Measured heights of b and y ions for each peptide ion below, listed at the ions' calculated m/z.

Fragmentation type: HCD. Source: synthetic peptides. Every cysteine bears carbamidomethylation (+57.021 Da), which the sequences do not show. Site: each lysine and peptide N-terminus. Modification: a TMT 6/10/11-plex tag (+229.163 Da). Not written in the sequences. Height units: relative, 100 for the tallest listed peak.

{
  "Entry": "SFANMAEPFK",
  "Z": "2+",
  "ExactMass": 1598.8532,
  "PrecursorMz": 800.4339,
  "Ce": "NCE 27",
  "mass": [317.2022, 376.2757, 464.2707, 523.3442, 535.3077, 620.3969, 649.3507, 749.4395, 780.3912, 820.4766, 851.4283, 951.5171, 980.4709, 1065.5601, 1136.5972, 1283.6655],
  "i": [16, 24, 14, 2, 18, 100, 17, 17, 23, 23, 19, 6, 51, 9, 5, 5],
  "assignment": ["b1", "y1", "b2", "y2", "b3", "y3", "b4", "y4", "b5", "y5", "b6", "y6", "b7", "y7", "y8", "y9"]
}

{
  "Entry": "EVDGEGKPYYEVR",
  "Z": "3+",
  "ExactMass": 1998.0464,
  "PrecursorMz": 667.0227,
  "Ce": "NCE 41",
  "mass": [175.1190, 274.1874, 359.2128, 403.2299, 458.2812, 566.2933, 573.3082, 587.3294, 592.3373, 620.8480, 630.3297, 635.8558, 685.3693, 713.8801, 717.3875, 729.3566, 759.3722, 771.3935, 798.9191, 816.3937, 820.9277, 826.4094, 863.4404, 912.9746, 1240.6887, 1426.7528, 1541.7798],
  "i": [100, 87, 68, 4, 25, 7, 86, 46, 2, 15, 10, 3, 2, 44, 19, 5, 11, 10, 7, 9, 6, 39, 11, 6, 3, 3, 3],
  "assignment": ["y1", "y2", "b1", "y3", "b2", "y4", "b3", "b7++", "y7++", "y8++", "b4", "b8++", "y9++", "y10++", "b9++", "y5", "b5", "y11++", "b10++", "b6", "y12++", "y6", "b11++", "b12++", "y8", "y10", "y11"]
}

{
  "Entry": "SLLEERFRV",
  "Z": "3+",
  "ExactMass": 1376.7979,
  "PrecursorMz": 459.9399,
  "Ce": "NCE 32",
  "mass": [118.0863, 274.1874, 289.1821, 317.2022, 353.7034, 421.2558, 430.2863, 474.7667, 479.2820, 531.3087, 543.3704, 552.8162, 672.4130, 801.4556],
  "i": [2, 2, 13, 8, 100, 16, 48, 1, 6, 2, 26, 3, 40, 4],
  "assignment": ["y1", "y2", "y4++", "b1", "y5++", "y3", "b2", "y7++", "b6++", "y8++", "b3", "b7++", "b4", "b5"]
}

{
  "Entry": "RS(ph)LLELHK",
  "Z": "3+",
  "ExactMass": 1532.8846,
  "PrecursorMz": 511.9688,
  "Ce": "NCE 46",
  "mass": [193.6393, 257.1710, 277.1385, 313.7130, 333.6805, 376.2757, 386.2713, 390.2225, 454.7438, 513.3347, 626.4187, 755.4613],
  "i": [26, 60, 36, 4, 5, 100, 16, 3, 6, 39, 8, 3],
  "assignment": ["b1++", "y2++", "b2++", "y3++", "b3++", "y1", "b1", "b4++", "b5++", "y2", "y3", "y4"]
}

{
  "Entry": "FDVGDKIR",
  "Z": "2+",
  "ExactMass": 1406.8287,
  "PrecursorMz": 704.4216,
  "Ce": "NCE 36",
  "mass": [175.1190, 288.2030, 377.2386, 409.2583, 458.7925, 492.2656, 516.3060, 560.8238, 591.3340, 617.3658, 645.4609, 648.3555, 760.4879, 763.3824, 817.5093, 916.5778, 1031.6046, 1120.6403],
  "i": [46, 7, 22, 3, 69, 100, 8, 10, 13, 20, 92, 7, 9, 85, 23, 95, 36, 14],
  "assignment": ["y1", "y2", "b1", "y5++", "y6++", "b2", "y7++", "b6++", "b3", "b7++", "y3", "b4", "y4", "b5", "y5", "y6", "y7", "b6"]
}

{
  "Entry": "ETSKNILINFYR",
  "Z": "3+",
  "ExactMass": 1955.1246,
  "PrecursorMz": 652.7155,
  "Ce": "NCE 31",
  "mass": [175.1190, 359.2128, 509.8003, 566.3423, 622.8843, 679.4264, 712.3777, 736.4479, 799.4668, 809.9821, 825.4617, 891.5137],
  "i": [43, 14, 43, 71, 71, 43, 14, 100, 29, 57, 29, 43],
  "assignment": ["y1", "b1", "b5++", "b6++", "b7++", "b8++", "y5", "b9++", "y11++", "b10++", "y6", "b11++"]
}

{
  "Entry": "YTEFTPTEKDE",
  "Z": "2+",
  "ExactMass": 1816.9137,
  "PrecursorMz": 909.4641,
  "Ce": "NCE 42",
  "mass": [393.2336, 494.2812, 620.3453, 623.3238, 749.3879, 770.3922, 835.9375, 850.4355, 871.4399, 947.4883, 1048.5360, 1195.6044],
  "i": [58, 38, 33, 100, 13, 50, 3, 7, 36, 63, 13, 8],
  "assignment": ["b1", "b2", "y3", "b3", "y4", "b4", "b10++", "y5", "b5", "y6", "y7", "y8"]
}

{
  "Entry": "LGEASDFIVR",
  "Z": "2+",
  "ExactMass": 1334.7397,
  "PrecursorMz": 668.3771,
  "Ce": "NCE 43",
  "mass": [175.1190, 274.1874, 343.2543, 387.2714, 400.2757, 529.3184, 534.3398, 600.3555, 649.3668, 687.3875, 736.3988, 802.4144, 807.4359, 936.4785, 949.4828, 993.5000, 1062.5669],
  "i": [100, 14, 26, 7, 12, 29, 86, 12, 3, 7, 3, 92, 13, 2, 24, 14, 5],
  "assignment": ["y1", "y2", "b1", "y3", "b2", "b3", "y4", "b4", "y5", "b5", "y6", "b6", "y7", "y8", "b7", "y9", "b8"]
}

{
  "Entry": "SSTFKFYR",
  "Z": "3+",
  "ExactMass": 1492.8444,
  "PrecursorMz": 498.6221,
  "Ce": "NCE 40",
  "mass": [175.1190, 317.2022, 338.1823, 404.2343, 421.7579, 485.2507, 495.2921, 505.3078, 545.8160, 578.8420, 589.3320, 652.3503, 660.3737, 842.5086, 989.5770],
  "i": [78, 13, 9, 14, 3, 11, 5, 100, 6, 28, 12, 17, 23, 3, 2],
  "assignment": ["y1", "b1", "y2", "b2", "y4++", "y3", "y5++", "b5++", "y6++", "b6++", "y7++", "b4", "b7++", "y4", "y5"]
}

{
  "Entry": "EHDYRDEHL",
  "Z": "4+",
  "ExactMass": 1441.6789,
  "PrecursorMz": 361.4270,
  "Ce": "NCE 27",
  "mass": [132.1019, 248.6395, 269.1608, 306.1530, 310.8259, 335.1694, 349.1682, 359.2128, 387.6846, 392.1824, 416.7010, 437.8687, 465.7352, 474.2145, 496.2717, 513.2303, 523.2487, 542.7440, 587.7700, 611.2986],
  "i": [30, 41, 6, 41, 2, 2, 17, 65, 1, 25, 45, 21, 4, 39, 8, 2, 42, 4, 100, 61],
  "assignment": ["y1", "b2++", "y2", "b3++", "b5+++", "y5++", "b6+++", "b1", "b4++", "b7+++", "y6++", "b8+++", "b5++", "y7++", "b2", "y4", "b6++", "y8++", "b7++", "b3"]
}

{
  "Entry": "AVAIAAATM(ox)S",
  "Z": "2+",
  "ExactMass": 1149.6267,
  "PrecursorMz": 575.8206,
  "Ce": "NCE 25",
  "mass": [253.0853, 354.1329, 400.2757, 425.1701, 471.3128, 496.2072, 584.3969, 655.4340, 726.4711, 797.5082, 898.5559],
  "i": [77, 56, 6, 14, 11, 7, 37, 61, 80, 100, 51],
  "assignment": ["y2", "y3", "b2", "y4", "b3", "y5", "b4", "b5", "b6", "b7", "b8"]
}

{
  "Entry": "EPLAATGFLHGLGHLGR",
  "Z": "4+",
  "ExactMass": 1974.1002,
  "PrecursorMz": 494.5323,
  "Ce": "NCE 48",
  "mass": [175.1190, 232.1404, 241.6453, 270.1561, 345.2245, 355.2088, 359.2128, 423.7383, 456.2656, 480.2803, 482.2834, 539.3049, 569.3496, 640.3867, 652.3889, 709.4104, 711.4238, 846.4693, 959.5533],
  "i": [11, 10, 2, 1, 11, 2, 100, 11, 58, 1, 4, 12, 34, 14, 6, 27, 5, 9, 2],
  "assignment": ["y1", "y2", "y4++", "y5++", "y3", "y7++", "b1", "y8++", "b2", "y9++", "y4", "y5", "b3", "b4", "y6", "y7", "b5", "y8", "y9"]
}

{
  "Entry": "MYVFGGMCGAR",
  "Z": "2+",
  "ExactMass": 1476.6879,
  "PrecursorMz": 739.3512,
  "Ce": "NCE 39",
  "mass": [175.1190, 361.2107, 524.2740, 623.3424, 708.2916, 770.4108, 827.4323, 855.3600, 884.4538, 954.4284, 1015.4943, 1117.4917, 1303.5835],
  "i": [57, 100, 72, 66, 30, 23, 17, 44, 48, 49, 24, 53, 16],
  "assignment": ["y1", "b1", "b2", "b3", "y7", "b4", "b5", "y8", "b6", "y9", "b7", "y10", "b10"]
}